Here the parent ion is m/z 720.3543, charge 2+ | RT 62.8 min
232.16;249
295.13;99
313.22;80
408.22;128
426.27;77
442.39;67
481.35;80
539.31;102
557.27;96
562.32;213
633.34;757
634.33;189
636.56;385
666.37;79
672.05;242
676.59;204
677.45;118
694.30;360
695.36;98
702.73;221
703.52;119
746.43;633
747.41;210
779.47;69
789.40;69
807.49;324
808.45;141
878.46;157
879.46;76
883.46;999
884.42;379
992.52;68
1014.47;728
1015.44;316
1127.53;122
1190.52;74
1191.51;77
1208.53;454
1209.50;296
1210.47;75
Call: PAGSIMHLANTDGR - 99%
Mods: none | Molecular formula: C59H98N20O20S | Mass error: -3.2 ppm | Share of listed intensity explained: 91% | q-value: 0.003 | Measured neutral mass: 1438.694 Da
Identified fragments: 883.46 y8+; 633.34 y6+; 1014.47 y9+; 746.43 y7+; 1208.53 b12+; 636.56 y12++; 884.42 y8+ isotope; 694.30 b7+; 807.49 b8+; 1015.44 y9+ isotope; 1209.50 b12+ isotope; 232.16 y2+; 672.05 y13++; 562.32 y5+; 747.41 y7+ isotope; 634.33 y6+ isotope; 878.46 b9+; 808.45 b8+ isotope; 408.22 b5-H2O+; 1127.53 y10+; 539.31 b6-H2O+; 295.13 b4-H2O+; 695.36 b7+ isotope; 557.27 b6+; 313.22 b4+; 666.37 a7+; 426.27 b5+; 1191.51 b12-NH3+; 879.46 b9+ isotope; 1190.52 b12-H2O+; 789.40 b8-H2O+; 779.47 a8+; 992.52 b10+; 442.39 y8++

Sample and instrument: Digest: trypsin. Instrument and fragmentation method: LTQ Orbitrap Velos, CID. Low-resolution MS/MS; allow 0.5 m/z on fragment masses.